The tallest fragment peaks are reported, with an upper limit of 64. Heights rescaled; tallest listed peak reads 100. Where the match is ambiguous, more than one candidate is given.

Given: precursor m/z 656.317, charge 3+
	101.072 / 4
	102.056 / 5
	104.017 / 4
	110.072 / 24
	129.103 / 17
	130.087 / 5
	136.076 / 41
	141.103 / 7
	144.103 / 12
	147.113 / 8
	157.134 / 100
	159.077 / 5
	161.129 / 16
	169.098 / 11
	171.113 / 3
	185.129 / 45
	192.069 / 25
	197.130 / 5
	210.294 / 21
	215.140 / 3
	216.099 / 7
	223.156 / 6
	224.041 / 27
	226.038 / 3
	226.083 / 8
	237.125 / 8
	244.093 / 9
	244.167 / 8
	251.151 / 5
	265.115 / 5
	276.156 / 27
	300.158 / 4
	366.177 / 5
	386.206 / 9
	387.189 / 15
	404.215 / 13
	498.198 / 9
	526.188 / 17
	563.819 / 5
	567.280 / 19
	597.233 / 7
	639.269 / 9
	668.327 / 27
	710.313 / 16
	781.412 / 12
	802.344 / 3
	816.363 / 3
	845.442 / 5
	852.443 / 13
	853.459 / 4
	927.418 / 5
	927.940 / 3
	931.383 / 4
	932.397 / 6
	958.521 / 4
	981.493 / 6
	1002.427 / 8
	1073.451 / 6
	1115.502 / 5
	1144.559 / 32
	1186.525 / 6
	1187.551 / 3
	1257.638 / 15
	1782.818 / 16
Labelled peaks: nothing assigned
Leading candidate: no confident match
Precursor neutral mass: 1965.929 Da

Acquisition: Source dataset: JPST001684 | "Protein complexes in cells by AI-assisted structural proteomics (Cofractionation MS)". Species: Bacillus subtilis subsp. subtilis str. 168. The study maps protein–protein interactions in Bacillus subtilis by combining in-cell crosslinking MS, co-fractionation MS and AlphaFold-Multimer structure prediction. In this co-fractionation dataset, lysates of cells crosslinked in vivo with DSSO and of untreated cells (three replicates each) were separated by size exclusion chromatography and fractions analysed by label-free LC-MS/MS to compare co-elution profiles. Digestion enzyme: trypsin. Note that the instrument was Q Exactive.